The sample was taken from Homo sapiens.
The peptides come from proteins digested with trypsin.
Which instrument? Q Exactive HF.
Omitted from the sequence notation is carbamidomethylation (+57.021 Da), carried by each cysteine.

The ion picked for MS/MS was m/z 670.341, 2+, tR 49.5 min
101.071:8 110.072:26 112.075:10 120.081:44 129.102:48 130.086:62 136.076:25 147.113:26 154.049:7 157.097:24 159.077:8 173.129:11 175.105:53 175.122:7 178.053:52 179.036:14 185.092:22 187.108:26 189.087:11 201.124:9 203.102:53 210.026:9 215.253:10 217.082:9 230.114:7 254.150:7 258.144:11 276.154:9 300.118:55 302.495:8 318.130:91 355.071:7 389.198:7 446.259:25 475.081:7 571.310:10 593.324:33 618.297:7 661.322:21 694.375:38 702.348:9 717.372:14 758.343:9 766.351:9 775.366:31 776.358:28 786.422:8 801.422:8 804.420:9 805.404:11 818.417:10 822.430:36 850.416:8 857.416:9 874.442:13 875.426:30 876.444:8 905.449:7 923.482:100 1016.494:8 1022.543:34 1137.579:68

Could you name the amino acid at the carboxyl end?
Lysine, i.e. K.

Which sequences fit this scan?
TTDVTQTFGIEK [very strong]

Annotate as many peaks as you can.
101.071 -> immonium Q, 120.081 -> immonium F, 129.102 -> y1-H2O+, 130.086 -> y1-NH3+, 147.113 -> y1+, 173.129 -> int. VT-CO, 175.105 -> a2+, 185.092 -> b2-H2O+, 189.087 -> int. TD-CO, 201.124 -> int. VT, 203.102 -> b2+, 217.082 -> int. TD, 230.114 -> int. TQ, 258.144 -> y2-H2O+, 276.154 -> y2+, 300.118 -> b3-H2O+, 318.130 -> b3+, 446.259 -> y4+, 593.324 -> y5+, 694.375 -> y6+, 804.420 -> y7-H2O+, 805.404 -> y7-NH3+, 822.430 -> y7+, 923.482 -> y8+, 1022.543 -> y9+, 1137.579 -> y10+

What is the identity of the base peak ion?
Peak at m/z 923.482, assigned y8+: the last 8 residues (TQTFGIEK), charge 1+.

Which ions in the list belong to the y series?
y1, y2, y4, y5, y6, y7, y8, y9 and y10.

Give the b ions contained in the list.
b2 and b3.